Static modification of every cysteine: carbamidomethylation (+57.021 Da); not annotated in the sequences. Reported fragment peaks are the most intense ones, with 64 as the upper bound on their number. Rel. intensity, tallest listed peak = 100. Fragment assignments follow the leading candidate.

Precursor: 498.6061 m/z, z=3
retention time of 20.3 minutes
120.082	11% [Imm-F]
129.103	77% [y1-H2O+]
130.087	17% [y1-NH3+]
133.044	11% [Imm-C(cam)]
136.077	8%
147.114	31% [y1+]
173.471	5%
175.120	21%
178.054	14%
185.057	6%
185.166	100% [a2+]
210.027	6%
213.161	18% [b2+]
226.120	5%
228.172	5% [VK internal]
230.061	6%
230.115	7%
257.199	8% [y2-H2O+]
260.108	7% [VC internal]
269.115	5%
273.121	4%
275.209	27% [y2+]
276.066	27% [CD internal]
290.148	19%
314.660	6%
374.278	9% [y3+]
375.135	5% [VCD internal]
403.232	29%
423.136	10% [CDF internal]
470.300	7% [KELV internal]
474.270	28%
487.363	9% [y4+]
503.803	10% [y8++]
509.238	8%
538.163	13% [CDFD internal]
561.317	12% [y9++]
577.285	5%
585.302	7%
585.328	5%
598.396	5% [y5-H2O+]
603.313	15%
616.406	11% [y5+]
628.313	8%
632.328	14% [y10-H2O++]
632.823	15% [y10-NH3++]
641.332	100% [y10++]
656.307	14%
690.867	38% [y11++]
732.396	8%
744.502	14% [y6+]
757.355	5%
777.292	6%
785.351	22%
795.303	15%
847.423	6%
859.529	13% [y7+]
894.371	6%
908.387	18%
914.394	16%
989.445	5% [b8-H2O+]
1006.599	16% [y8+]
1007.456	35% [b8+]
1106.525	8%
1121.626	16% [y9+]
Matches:
#1 LVCDFDKELVKK | confident, 99%
Elemental formula: C67H112N16O20S
Monoisotopic mass: 1492.7960 Da
Bonds covered: 11 of 11
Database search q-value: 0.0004
Precursor neutral mass: 1492.796 Da
Residues the ladder does not order: none

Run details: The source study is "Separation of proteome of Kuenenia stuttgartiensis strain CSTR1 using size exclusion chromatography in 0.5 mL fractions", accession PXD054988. Species of origin: Candidatus Kuenenia stuttgartensis. Sample conditions: run type: fraction series; strain: CSTR1; material: cell extract; extract: size exclusion fraction F4 (0.5 mL); fraction: F4. Digest: trypsin. Precursors were fragmented using HCD; instrument: Orbitrap Fusion.